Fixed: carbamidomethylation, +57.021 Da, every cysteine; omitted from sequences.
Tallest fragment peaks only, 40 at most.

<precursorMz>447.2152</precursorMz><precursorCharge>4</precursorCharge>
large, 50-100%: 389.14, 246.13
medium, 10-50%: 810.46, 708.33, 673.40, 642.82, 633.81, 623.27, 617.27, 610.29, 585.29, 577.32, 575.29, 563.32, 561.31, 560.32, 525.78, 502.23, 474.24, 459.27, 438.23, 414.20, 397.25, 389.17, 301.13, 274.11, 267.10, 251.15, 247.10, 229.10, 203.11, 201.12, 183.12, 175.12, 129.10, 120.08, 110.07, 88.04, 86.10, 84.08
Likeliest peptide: CIDLDTEEHIYHLK (confidence 0.99)
Mods: only the fixed ones | Elemental formula: C78H120N20O26S | Precursor error: -4.8 ppm | Backbone bonds with an ion: 7 of 13 | From protein: Oxysterol-binding protein-related protein 3 (OSBPL3, Q9H4L5) | Protein positions: 114-127 | Species: Homo sapiens | Neutral mass: 1784.832 Da | Stretches of unproven order: C1-D3, T6-E8, H12-K14
Peak annotations: 84.08 imm. K-NH3, 86.10 imm. L/I, 88.04 imm. D, 110.07 imm. H, 246.13 a2+, 251.15 int HI, 267.10 int EH, 301.13 int YH, 389.14 b3+, 397.25 y3+, 502.23 b4+, 525.78 y8-H2O++, 560.32 y4+, 585.29 y9++, 617.27 b5+, 633.81 y10-H2O++, 642.82 y10++, 673.40 y5+, 810.46 y6+

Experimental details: The sample was taken from Homo sapiens. Enzyme: trypsin. Note that the instrument was TripleTOF 5600.